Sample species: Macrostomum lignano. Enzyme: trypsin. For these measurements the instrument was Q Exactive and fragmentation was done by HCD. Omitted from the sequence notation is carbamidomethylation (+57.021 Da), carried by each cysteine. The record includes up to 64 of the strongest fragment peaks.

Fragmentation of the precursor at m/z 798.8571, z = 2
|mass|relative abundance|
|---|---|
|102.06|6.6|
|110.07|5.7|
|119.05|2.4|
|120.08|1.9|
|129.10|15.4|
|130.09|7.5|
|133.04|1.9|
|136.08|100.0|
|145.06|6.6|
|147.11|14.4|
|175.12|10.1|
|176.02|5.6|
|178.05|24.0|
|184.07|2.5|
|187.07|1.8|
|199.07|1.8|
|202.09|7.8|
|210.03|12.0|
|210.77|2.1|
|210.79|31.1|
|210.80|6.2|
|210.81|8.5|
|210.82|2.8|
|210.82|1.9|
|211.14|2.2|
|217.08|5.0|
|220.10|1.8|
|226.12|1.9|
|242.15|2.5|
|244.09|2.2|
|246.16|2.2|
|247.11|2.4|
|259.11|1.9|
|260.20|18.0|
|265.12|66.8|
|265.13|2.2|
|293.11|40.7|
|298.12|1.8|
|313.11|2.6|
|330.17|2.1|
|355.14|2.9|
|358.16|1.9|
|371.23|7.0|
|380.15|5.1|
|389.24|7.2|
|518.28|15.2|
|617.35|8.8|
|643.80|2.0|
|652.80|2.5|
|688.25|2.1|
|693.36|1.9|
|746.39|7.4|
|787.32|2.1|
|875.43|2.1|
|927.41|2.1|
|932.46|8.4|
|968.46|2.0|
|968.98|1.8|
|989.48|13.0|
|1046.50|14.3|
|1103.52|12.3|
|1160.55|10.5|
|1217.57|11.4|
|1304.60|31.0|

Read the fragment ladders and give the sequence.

Precursor neutral mass is 1595.700 Da (m/z 798.8571, charge state 2+).

y series read C-terminus first; origin at water plus a proton (19.018):
y1 147.11: +128.09 = K
y2 260.20: +113.09 = L/I
y3 389.24: +129.04 = E
y4 518.28: +129.04 = E
y5 617.35: +99.07 = V
y6 746.39: +129.04 = E
y7 875.43: +129.04 = E
y8 932.46: +57.03 = G
y9 989.48: +57.02 = G
y10 1046.50: +57.02 = G
y11 1103.52: +57.02 = G
y12 1160.55: +57.03 = G
y13 1217.57: +57.02 = G
y14 1304.60: +87.03 = S
MH+ - last y ion: 292.11 = a gap (could be E + Y, in either order)

Beginning at a proton (1.007), read the b ions from the N-terminus:
b2 293.11: +292.10 = a gap (could be E + Y, in either order)
b3 380.15: +87.04 = S

Putting the steps together: <292.10>SGGGGGGEEVEELK. This is not a full sequence. Mass does not tell L from I, so L stands for either.

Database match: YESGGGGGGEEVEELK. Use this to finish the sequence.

292.10 Da is YE, whose residues add up to 292.106.
Total: 1595.695 Da calculated, 1595.700 Da from the precursor.

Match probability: 99%
Peak identities:
147.11 → y1
260.20 → y2
389.24 → y3
518.28 → y4
617.35 → y5
746.39 → y6
875.43 → y7
932.46 → y8
989.48 → y9
1046.50 → y10
1103.52 → y11
1160.55 → y12
1217.57 → y13
1304.60 → y14
652.80 → y14(2+)
293.11 → b2
380.15 → b3
129.10 → y1-18
130.09 → y1-17
371.23 → y3-18
643.80 → y14-18(2+)
265.12 → a2
145.06 → internal SG
187.07 → internal GE
199.07 → internal ES-18
217.08 → internal ES
244.09 → internal GGE
259.11 → internal SGGG
358.16 → internal EEV
102.06 → E immonium
136.08 → Y immonium